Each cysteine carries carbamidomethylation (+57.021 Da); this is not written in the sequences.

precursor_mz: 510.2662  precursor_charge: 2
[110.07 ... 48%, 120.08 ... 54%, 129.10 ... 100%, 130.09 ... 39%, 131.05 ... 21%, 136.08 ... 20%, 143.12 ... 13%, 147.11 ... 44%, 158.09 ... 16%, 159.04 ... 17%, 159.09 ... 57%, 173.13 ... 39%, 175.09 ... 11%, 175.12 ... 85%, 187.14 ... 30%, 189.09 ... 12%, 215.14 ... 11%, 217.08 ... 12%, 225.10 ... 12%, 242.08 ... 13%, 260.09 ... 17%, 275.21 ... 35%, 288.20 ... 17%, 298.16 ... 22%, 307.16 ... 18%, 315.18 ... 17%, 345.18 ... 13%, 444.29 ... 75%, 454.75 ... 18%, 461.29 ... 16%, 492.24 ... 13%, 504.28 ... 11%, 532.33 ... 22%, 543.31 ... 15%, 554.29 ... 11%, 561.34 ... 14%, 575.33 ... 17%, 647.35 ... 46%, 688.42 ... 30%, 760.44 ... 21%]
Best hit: [+43.0058]-DTLDAWKK - 99%
Modifications: carbamylation on the N-terminus | Chemical formula: C45H70N12O15 | Calculated mass: 1018.5084 Da | Precursor error: +9.3 ppm | Source protein: DnaJ homolog subfamily C member 13 (DNAJC13, O75165) | Observed mass: 1018.518 Da
What each peak is: [(129.10, "y1-H2O"), (159.09, "immonium W"), (647.35, "y5"), (147.11, "y1"), (130.09, "y1-NH3"), (275.21, "y2"), (532.33, "y4"), (131.05, "a1"), (760.44, "y6"), (260.09, "b2"), (159.04, "b1"), (461.29, "y3"), (242.08, "b2-H2O"), (345.18, "a3")]

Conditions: Sample species: Homo sapiens. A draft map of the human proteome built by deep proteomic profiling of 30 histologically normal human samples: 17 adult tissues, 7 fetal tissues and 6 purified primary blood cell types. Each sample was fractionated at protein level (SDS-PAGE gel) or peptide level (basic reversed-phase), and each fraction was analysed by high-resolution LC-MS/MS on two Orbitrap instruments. Experimental condition: clinical group: histologically normal; time: adult; material: CD4+ T cells; extract: basic reversed-phase peptide fractionation; method: basic reversed-phase fractionation, LTQ Orbitrap Velos; fraction: 18. Digestion enzyme: trypsin. Ion dissociation was performed by HCD.